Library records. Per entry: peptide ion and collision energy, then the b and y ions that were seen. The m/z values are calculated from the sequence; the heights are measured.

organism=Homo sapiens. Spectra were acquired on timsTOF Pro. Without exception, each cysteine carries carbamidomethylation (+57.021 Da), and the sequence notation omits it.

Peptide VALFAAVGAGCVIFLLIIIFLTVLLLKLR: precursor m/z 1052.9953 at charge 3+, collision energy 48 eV
- 284.197 / 91 = b3
- 288.203 / 15 = y2
- 416.298 / 56 = y3
- 431.265 / 85 = b4
- 502.302 / 86 = b5
- 529.382 / 57 = y4
- 573.340 / 100 = b6
- 642.466 / 44 = y5
- 664.955 / 81 = y11^2
- 672.408 / 52 = b7
- 721.497 / 99 = y12^2
- 729.429 / 42 = b8
- 755.550 / 14 = y6
- 778.039 / 59 = y13^2
- 800.466 / 33 = b9
- 834.581 / 56 = y14^2
- 854.619 / 14 = y7
- 955.666 / 29 = y8
- 1068.750 / 14 = y9
- 1150.749 / 13 = y19^2
- 1179.260 / 67 = y20^2
- 1215.819 / 34 = y10
- 1243.289 / 27 = y22^2
- 1292.823 / 58 = y23^2
- 1328.342 / 42 = y24^2
- 1328.903 / 47 = y11

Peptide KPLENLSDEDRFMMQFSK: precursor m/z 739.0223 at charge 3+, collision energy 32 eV
- 234.145 / 92 = y2
- 381.213 / 31 = y3
- 582.325 / 81 = b5
- 595.278 / 97 = y9^2
- 659.800 / 93 = y10^2
- 782.441 / 32 = b7
- 788.377 / 28 = b13^2
- 817.371 / 100 = y13^2
- 897.468 / 31 = b8
- 918.421 / 51 = y7
- 991.461 / 53 = b16^2
- 995.456 / 28 = y16^2
- 1034.977 / 64 = b17^2
- 1043.982 / 56 = y17^2

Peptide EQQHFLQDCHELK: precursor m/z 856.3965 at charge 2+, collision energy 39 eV
- 258.108 / 41 = b2
- 260.197 / 39 = y2
- 389.239 / 26 = y3
- 523.226 / 100 = b4
- 670.294 / 9 = b5
- 686.329 / 40 = y5
- 783.378 / 61 = b6
- 801.356 / 34 = y6
- 911.437 / 9 = b7
- 929.415 / 24 = y7
- 1026.464 / 20 = b8
- 1042.499 / 35 = y8
- 1186.495 / 9 = b9
- 1189.567 / 21 = y9
- 1326.626 / 21 = y10

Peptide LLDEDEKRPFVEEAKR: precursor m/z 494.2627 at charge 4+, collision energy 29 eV
- 227.175 / 26 = b2
- 303.214 / 21 = y2
- 374.251 / 59 = y3
- 422.208 / 38 = b7^2
- 488.267 / 28 = y8^2
- 503.294 / 83 = y4
- 566.317 / 8 = y9^2
- 630.365 / 20 = y10^2
- 632.336 / 38 = y5
- 694.886 / 100 = y11^2
- 731.405 / 15 = y6
- 752.399 / 43 = y12^2
- 816.921 / 39 = y13^2
- 836.415 / 7 = b14^2
- 874.434 / 39 = y14^2
- 878.473 / 25 = y7
- 975.526 / 21 = y8

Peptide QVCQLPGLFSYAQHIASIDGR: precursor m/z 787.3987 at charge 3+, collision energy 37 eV
- 228.134 / 8 = b2
- 232.140 / 12 = y2
- 347.167 / 7 = y3
- 366.206 / 6 = y7^2
- 388.165 / 19 = b3
- 434.735 / 14 = y8^2
- 460.251 / 10 = y4
- 498.765 / 10 = y9^2
- 516.224 / 18 = b4
- 534.283 / 11 = y10^2
- 547.283 / 7 = y5
- 615.815 / 9 = y11^2
- 618.321 / 23 = y6
- 629.308 / 19 = b5
- 659.331 / 9 = y12^2
- 731.405 / 17 = y7
- 732.865 / 5 = y13^2
- 783.382 / 9 = b7
- 789.407 / 17 = y14^2
- 817.918 / 17 = y15^2
- 866.444 / 100 = y16^2
- 868.464 / 10 = y8
- 922.986 / 8 = y17^2
- 987.016 / 3 = y18^2
- 996.522 / 8 = y9
- 1067.031 / 11 = y19^2
- 1067.559 / 12 = y10
- 1093.539 / 2 = b20^2
- 1116.565 / 2 = y20^2
- 1230.623 / 11 = y11
- 1317.655 / 10 = y12

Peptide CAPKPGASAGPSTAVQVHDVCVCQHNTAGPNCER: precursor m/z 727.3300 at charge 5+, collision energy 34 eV
- 385.187 / 58 = b8^2
- 578.252 / 62 = y10^2
- 642.281 / 27 = y11^2
- 675.288 / 49 = y5
- 732.309 / 49 = y6
- 769.366 / 28 = b8
- 840.403 / 32 = b9
- 897.425 / 15 = b10
- 904.394 / 77 = y8
- 1018.437 / 27 = y9
- 1027.423 / 100 = y17^2

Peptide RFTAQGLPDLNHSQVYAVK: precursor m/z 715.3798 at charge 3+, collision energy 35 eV
- 246.181 / 50 = y2
- 304.177 / 19 = b2
- 317.218 / 56 = y3
- 387.716 / 34 = b7^2
- 397.724 / 7 = y7^2
- 466.253 / 28 = y8^2
- 476.262 / 42 = b4
- 480.282 / 36 = y4
- 523.275 / 43 = y9^2
- 579.350 / 38 = y5
- 579.817 / 30 = y10^2
- 604.320 / 7 = b5
- 661.342 / 62 = b6
- 675.849 / 43 = b12^2
- 685.857 / 63 = y12^2
- 707.409 / 32 = y6
- 719.365 / 34 = b13^2
- 742.399 / 35 = y13^2
- 770.910 / 8 = y14^2
- 774.426 / 92 = b7
- 783.395 / 85 = b14^2
- 794.441 / 24 = y7
- 832.929 / 66 = b15^2
- 834.939 / 47 = y15^2
- 914.460 / 15 = b16^2
- 931.500 / 31 = y8
- 949.979 / 28 = b17^2
- 986.505 / 100 = b9
- 999.513 / 46 = b18^2
- 1045.542 / 34 = y9
- 1099.589 / 7 = b10
- 1158.627 / 19 = y10
- 1213.632 / 23 = b11
- 1273.654 / 14 = y11
- 1370.706 / 27 = y12

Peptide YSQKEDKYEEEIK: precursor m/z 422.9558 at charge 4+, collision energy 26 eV
- 260.197 / 100 = y2
- 389.239 / 62 = y3
- 405.698 / 63 = y6^2
- 440.214 / 24 = b7^2
- 469.745 / 79 = y7^2
- 518.282 / 73 = y4
- 521.746 / 38 = b8^2
- 527.259 / 95 = y8^2
- 591.780 / 53 = y9^2
- 647.325 / 36 = y5
- 655.827 / 46 = y10^2
- 751.326 / 32 = b6
- 810.388 / 47 = y6
- 879.421 / 39 = b7
- 1042.484 / 45 = b8
- 1053.510 / 53 = y8

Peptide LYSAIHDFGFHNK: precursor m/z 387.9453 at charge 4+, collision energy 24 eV
- 261.156 / 16 = y2
- 273.145 / 77 = y4^2
- 398.215 / 100 = y3
- 501.233 / 40 = y8^2
- 545.283 / 15 = y4
- 557.775 / 51 = y9^2
- 576.280 / 72 = b10^2
- 602.305 / 48 = y5
- 636.810 / 47 = y11^2
- 718.341 / 36 = y12^2
- 749.373 / 59 = y6
- 864.400 / 27 = y7
- 1001.459 / 14 = y8

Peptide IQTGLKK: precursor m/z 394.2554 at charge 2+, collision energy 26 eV
- 242.150 / 58 = b2
- 275.208 / 50 = y2
- 388.292 / 33 = y3
- 400.219 / 36 = b4
- 445.313 / 39 = y4
- 513.303 / 31 = b5
- 546.361 / 100 = y5
- 674.420 / 34 = y6

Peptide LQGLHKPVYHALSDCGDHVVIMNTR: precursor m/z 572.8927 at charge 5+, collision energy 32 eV
- 242.150 / 20 = b2
- 299.171 / 32 = b3
- 390.210 / 36 = y3
- 437.269 / 20 = b8^2
- 521.250 / 80 = y4
- 542.782 / 5 = y9^2
- 549.314 / 26 = b5
- 571.293 / 20 = y10^2
- 587.330 / 29 = b10^2
- 622.849 / 20 = b11^2
- 634.334 / 100 = y5
- 651.308 / 16 = y11^2
- 677.409 / 31 = b6
- 679.391 / 13 = b12^2
- 733.403 / 100 = y6
- 752.338 / 36 = y13^2
- 780.420 / 29 = b14^2
- 808.880 / 32 = y14^2
- 832.471 / 35 = y7
- 844.398 / 30 = y15^2
- 873.531 / 13 = b8
- 912.928 / 44 = y16^2
- 946.460 / 18 = b17^2
- 969.530 / 10 = y8
- 1301.609 / 16 = y11

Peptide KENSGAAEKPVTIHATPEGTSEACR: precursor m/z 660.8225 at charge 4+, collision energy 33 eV
- 503.717 / 100 = y9^2
- 535.229 / 44 = y4
- 587.278 / 80 = b6
- 622.261 / 96 = y5
- 658.315 / 57 = b7
- 723.309 / 57 = y6
- 731.886 / 54 = b14^2
- 767.405 / 62 = b15^2
- 780.331 / 12 = y7
- 787.358 / 39 = b8
- 817.928 / 68 = b16^2
- 863.415 / 32 = y16^2
- 909.373 / 52 = y8
- 915.453 / 26 = b9
- 1006.426 / 26 = y9
- 1107.474 / 28 = y10
- 1178.511 / 26 = y11
- 1325.706 / 27 = b13